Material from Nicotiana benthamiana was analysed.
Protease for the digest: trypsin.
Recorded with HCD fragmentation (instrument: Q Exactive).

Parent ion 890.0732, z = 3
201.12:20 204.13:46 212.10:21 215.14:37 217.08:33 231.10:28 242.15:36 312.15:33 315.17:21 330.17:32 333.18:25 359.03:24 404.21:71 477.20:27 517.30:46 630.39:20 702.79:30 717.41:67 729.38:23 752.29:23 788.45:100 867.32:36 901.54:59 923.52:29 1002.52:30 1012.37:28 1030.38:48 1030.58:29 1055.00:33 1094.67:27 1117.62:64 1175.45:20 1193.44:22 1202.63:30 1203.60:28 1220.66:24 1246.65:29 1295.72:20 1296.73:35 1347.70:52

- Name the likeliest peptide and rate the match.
  * DTLM(+15.99)M(+15.99)GADYYQTESEIASLLAEGK [99%]

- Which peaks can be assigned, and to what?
  int SL: 201.12
y2+: 204.13
int TL: 215.14
b2+: 217.08
int TE: 231.10
b3-H2O+: 312.15
y3-H2O+: 315.17
b3+: 330.17
y3+: 333.18
y4+: 404.21
b4+: 477.20
y5+: 517.30
y6+: 630.39
y7+: 717.41
y14-H2O++: 729.38
b7+: 752.29
y8+: 788.45
b8+: 867.32
y9+: 901.54
b9-H2O+: 1012.37
b9+: 1030.38
y10+: 1030.58
y11+: 1117.62
b10-H2O+: 1175.45
b10+: 1193.44
y12+: 1246.65
y13+: 1347.70

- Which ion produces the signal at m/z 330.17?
  m/z 330.17 represents b3+, namely the first 3 residues (DTL), charge 1+.